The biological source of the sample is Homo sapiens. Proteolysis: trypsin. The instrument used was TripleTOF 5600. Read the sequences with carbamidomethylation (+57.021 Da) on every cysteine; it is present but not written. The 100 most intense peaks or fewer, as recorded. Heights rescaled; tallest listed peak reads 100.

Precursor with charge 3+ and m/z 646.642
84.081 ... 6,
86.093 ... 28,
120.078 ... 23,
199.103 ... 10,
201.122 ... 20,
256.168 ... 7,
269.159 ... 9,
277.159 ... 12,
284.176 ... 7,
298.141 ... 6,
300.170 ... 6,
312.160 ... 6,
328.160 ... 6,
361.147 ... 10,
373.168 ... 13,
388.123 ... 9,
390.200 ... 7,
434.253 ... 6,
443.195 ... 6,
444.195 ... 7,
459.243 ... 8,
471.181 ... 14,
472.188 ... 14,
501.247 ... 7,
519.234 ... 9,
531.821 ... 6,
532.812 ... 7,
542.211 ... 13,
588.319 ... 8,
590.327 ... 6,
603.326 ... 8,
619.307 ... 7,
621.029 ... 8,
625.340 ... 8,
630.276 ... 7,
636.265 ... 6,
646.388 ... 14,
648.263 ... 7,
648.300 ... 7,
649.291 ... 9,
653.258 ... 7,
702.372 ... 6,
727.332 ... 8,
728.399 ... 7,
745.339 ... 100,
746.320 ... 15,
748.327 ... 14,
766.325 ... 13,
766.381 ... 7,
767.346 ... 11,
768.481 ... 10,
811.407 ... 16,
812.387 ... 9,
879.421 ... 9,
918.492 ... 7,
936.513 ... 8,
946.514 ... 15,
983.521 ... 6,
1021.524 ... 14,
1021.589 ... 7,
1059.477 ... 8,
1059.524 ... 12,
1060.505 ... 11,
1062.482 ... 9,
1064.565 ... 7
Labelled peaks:
390.200,y4
519.234,y5
745.339,y7
373.168,y7(2+)
1059.477,y11
653.258,b5
766.325,b6
879.421,b7
630.276,y6-H2O
727.332,y7-H2O
748.327,b6-H2O
1062.482,b10-H2O
84.081,imm. K-NH3
86.093,imm. L/I
Potential peptides:
#1 ECSIYLIGGSIPEEDAGK - 0.90
Modifications: only the fixed ones; Chemical formula: C83H132N20O31S; Theoretical neutral mass: 1936.9088 Da; Intensity explained: 33%; Bonds covered: 6 of 17; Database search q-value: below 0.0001; Protein match: Omega-amidase NIT2 (NIT2, Q9NQR4); Position in protein: 75-92; Neutral mass: 1936.904 Da; Order not fixed by the main ion series: E1-Y5, G8-I11, P12-E13, D15-K18